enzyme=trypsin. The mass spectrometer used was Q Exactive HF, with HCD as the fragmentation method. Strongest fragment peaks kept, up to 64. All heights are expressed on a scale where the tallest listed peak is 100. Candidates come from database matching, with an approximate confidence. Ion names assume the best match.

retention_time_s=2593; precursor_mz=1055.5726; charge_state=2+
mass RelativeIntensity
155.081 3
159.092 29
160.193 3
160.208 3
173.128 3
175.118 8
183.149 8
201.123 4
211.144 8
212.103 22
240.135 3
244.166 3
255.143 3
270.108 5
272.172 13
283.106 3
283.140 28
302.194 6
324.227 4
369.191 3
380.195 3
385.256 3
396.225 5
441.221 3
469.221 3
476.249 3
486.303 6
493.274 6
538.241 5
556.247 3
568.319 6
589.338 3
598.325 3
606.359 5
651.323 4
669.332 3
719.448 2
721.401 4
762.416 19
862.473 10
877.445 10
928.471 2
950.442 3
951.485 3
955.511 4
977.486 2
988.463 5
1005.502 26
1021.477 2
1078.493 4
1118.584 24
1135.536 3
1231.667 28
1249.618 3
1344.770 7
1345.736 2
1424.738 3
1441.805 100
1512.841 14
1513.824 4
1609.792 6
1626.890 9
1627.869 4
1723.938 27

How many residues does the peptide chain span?
18 residues in total.

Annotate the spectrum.
159.09: imm W; 173.13: a2; 175.12: y1; 183.15: internal PI-CO; 201.12: b2; 211.14: internal PI; 212.10: internal PN; 255.14: y2-NH3; 272.17: y2; 283.14: internal PNA; 324.23: internal PIL; 369.19: b3-H2O; 380.20: internal PNAP; 385.26: y3; 396.23: internal NAPI; 469.22: internal WPNA; 486.30: y4; 493.27: internal PNAPI; 598.33: y5-NH3; 606.36: internal PNAPIL; 651.32: b6-H2O; 669.33: b6; 721.40: y12 2+; 762.42: y6; 862.47: y15 2+; 877.45: y7; 955.51: y16 2+; 1005.50: y8; 1118.58: y9; 1231.67: y10; 1441.81: y12; 1512.84: y13; 1626.89: y14; 1723.94: y15

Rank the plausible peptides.
ISWPNAPILIQDFETLPR
Probability correct: 0.99

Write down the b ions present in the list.
b2 and b6.

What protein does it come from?
von Willebrand factor (VWF, A0A452SAP8, Ursus americanus), residues 1628 to 1645; number of other genes with the same peptide: 1.

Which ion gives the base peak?
What appears at m/z 1441.805 is y12, namely the last 12 residues (PILIQDFETLPR), charge 1+.